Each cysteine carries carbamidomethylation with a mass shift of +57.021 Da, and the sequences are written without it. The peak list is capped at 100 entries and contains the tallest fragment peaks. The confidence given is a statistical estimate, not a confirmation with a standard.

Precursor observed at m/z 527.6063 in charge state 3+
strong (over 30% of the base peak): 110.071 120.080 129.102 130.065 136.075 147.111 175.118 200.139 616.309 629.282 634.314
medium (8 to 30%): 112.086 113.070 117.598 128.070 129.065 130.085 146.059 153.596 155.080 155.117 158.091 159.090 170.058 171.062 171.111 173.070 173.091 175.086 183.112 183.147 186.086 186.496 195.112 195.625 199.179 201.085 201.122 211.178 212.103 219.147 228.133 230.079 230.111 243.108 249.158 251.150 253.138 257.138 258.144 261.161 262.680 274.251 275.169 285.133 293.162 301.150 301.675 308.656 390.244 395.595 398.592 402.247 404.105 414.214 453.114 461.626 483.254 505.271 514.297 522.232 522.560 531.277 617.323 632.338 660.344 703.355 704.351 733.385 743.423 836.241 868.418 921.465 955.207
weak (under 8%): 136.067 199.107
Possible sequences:
  YIHFVSTVEDSKR [99%]
Molecular formula: C71H109N19O22; Monoisotopic mass: 1579.7995 Da; Matched intensity: 34%; Species: Nitrospira moscoviensis
Annotated peaks:
| m/z | ion |
|---|---|
| 110.071 | Imm-H |
| 112.086 | Imm-R-NH3 |
| 120.080 | Imm-F |
| 136.075 | Imm-Y |
| 158.091 | y1-NH3 |
| 175.118 | y1 |
| 195.625 | y3^2 |
| 249.158 | a2 |
| 253.138 | y4^2 |
| 308.656 | y5-H2O^2 |
| 390.244 | y3 |
| 414.214 | b3 |
| 505.271 | y4 |
| 616.309 | y5-H2O |
| 634.314 | y5 |
| 660.344 | b5 |
| 733.385 | y6 |
| 921.465 | y8 |

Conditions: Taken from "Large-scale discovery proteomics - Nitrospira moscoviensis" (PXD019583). Sample: Nitrospira moscoviensis. Experimental condition: run type: fraction series; strain: M-1; genome: NZ_CP011801.1; material: cells; medium: NOB mineral salts medium with nitrite; setting: membrane bioreactor, steady state; extract: soluble protein fraction, high pH reversed-phase fractionated; fraction: high pH fraction 4. Protein cleavage by trypsin. The instrument was Q Exactive.